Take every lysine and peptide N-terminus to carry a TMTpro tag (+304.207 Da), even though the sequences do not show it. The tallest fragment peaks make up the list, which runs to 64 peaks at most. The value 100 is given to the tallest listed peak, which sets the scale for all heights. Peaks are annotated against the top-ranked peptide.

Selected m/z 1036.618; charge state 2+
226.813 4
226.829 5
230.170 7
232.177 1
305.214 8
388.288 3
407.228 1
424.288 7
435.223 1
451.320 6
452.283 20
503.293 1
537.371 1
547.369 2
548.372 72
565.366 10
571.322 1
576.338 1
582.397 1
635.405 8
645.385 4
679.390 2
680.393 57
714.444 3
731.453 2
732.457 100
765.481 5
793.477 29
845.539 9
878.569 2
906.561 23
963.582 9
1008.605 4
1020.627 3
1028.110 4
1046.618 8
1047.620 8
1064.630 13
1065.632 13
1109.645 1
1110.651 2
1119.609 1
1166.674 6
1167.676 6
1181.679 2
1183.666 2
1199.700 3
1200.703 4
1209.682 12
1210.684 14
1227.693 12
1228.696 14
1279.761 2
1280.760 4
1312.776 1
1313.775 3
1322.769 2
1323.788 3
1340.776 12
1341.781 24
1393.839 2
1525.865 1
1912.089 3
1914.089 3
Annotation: 732.457 is y4; 548.372 is y2; 680.393 is b3; 793.477 is b4; 906.561 is b5; 452.283 is b1; 1210.684 is b8-H2O isotope; 1228.696 is b8 isotope; 1065.632 is b7 isotope; 1064.630 is b7; 1227.693 is b8; 1340.776 is b9; 1209.682 is b8-H2O; 565.366 is b2; 963.582 is b6; 845.539 is y5; 635.405 is y3; 1047.620 is b7-H2O isotope; 305.214 is cleaved tag; 1046.618 is b7-H2O; 424.288 is a1; 1167.676 is y8 isotope; 451.320 is y1; 1166.674 is y8; 765.481 is a4; 1200.703 is a8 isotope; 1008.605 is y6; 1280.760 is y9 isotope; 1028.110 is precursor-NH3^2; 1199.700 is a8; 714.444 is y4-H2O; 1279.761 is y9; 878.569 is a5; 1110.651 is y7 isotope; 1322.769 is b9-H2O; 1312.776 is a9; 537.371 is a2; 435.223 is int(LGTY); 1109.645 is y7
Candidates, best first:
  FLDILGTYIPSPK (confident, 99%)
Modified residues: only the fixed ones
Elemental formula: C87[13C]14H160N16[15N]4O25
Theoretical neutral mass: 2071.2215 Da
Bond coverage: 12 of 12
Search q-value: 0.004
Source protein: Small ribosomal subunit protein bS16 (rpsP, P62227)

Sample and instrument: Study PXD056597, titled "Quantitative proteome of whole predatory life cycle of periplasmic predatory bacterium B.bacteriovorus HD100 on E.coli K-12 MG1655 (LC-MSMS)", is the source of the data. The sample was prepared from Bdellovibrio bacteriovorus HD100. Recorded for this sample: strain: HD100 and K-12 MG1655; material: cell pellet; genotype: wild type; medium: Ca/HEPES buffer. Digestion enzyme: trypsin. Analysis was carried out on Orbitrap Fusion Lumos.